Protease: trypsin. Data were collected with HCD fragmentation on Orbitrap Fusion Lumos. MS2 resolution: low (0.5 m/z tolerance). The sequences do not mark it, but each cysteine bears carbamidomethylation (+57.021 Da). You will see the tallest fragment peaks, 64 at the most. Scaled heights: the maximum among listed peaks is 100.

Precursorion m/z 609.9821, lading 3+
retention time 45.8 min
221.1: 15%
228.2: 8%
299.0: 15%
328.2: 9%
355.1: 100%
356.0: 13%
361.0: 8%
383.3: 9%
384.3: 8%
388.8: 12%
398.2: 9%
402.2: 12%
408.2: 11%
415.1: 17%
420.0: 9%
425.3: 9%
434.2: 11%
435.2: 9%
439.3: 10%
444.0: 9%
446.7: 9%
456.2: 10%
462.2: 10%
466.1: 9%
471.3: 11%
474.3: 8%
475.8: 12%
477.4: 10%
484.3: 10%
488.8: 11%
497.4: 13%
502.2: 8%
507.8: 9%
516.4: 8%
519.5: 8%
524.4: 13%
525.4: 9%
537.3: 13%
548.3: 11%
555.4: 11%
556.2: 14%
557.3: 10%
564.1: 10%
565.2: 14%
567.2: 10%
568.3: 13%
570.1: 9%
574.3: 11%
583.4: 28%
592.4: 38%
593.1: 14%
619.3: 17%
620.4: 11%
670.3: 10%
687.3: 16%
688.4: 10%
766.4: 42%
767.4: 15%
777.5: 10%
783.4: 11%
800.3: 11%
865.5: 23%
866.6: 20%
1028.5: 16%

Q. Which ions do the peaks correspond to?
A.
ion	m/z
y4+	434.2
y5+	548.3
y6+	619.3
y7+	766.4
y8+	865.5
y9+	1028.5
b2+	228.2
b6+	556.2
b7+	687.3
b8+	800.3
y7+ isotope	767.4

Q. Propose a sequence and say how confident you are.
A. INAAADMLYVFANSISK
Est. probability: 99%